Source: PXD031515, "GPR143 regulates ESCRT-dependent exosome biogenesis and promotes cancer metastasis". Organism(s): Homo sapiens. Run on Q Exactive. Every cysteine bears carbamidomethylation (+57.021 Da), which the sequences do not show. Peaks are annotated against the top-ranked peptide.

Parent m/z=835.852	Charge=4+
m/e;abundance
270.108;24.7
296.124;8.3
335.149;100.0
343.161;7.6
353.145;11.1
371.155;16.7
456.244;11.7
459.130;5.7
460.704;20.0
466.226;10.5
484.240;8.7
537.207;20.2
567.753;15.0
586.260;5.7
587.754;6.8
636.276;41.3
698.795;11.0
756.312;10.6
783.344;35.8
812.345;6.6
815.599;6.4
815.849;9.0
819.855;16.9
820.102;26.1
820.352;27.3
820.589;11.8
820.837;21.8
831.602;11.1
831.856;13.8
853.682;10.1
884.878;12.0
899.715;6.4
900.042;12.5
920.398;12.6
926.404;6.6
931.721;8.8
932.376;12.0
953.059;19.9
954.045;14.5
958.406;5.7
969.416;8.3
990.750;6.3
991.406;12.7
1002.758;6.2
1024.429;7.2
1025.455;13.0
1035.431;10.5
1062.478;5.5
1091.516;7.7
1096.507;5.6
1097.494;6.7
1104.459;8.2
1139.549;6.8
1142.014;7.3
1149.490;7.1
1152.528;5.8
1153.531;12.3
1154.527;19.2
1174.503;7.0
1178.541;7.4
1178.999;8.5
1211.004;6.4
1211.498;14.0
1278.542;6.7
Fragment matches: 335.149 (y_2 +CR), 537.207 (y_4 +SD), 636.276 (y_5 +V), 783.344 (y_6 +F), 920.398 (y_7 +H), 460.704 (y_7(2+)), 1035.431 (y_8 +D), 567.753 (y_9(2+) +V), 698.795 (y_11(2+) +FD), 756.312 (y_12(2+) +D), 820.837 (y_13(2+) +E), 884.878 (y_14(2+) +K), 958.406 (y_15(2+) +M(+15.99)), 812.345 (y_19(3+)), 899.715 (y_21(3+) +FD), 953.059 (y_22(3+) +C), 990.750 (y_23(3+) +L), 1024.429 (y_24(3+) +T), 270.108 (b_3 +GPD), 371.155 (b_4 +T), 484.240 (b_5 +L), 1149.490 (b_10), 1278.542 (b_11 +E), 1211.004 (b_20(2+)), 1002.758 (b_25(3+)), 926.404 (y_15-CH4SO(2+)), 353.145 (b_4-H2O), 466.226 (b_5-H2O), 343.161 (a_4), 456.244 (a_5), 819.855 (prec-CH4SO(4+)), 831.602 (prec-NH3(4+)), 820.102 (prec-CH4SO(4+) isotope), 820.352 (prec-CH4SO(4+) 2nd isotope), 820.589 (prec-CH4SO(4+) 3rd isotope), 831.856 (prec-NH3(4+) isotope), 900.042 (y_21(3+) isotope), 1211.498 (b_20(2+) isotope)
Possible sequences:
  GPDTLCFDKDEFM(+15.99)KEDFDVDHFVSDCR: 99%
PTMs: oxidation on M13
Matched intensity: 73%
Bond coverage: 19 of 26
From protein: Conserved oligomeric Golgi complex subunit 2 (COG2, Q14746)
Taxon: Homo sapiens
Neutral mass: 3339.379 Da
Residues the ladder does not order: G1-D3, F7-D8, K9-D10, F17-D18, S24-D25, C26-R27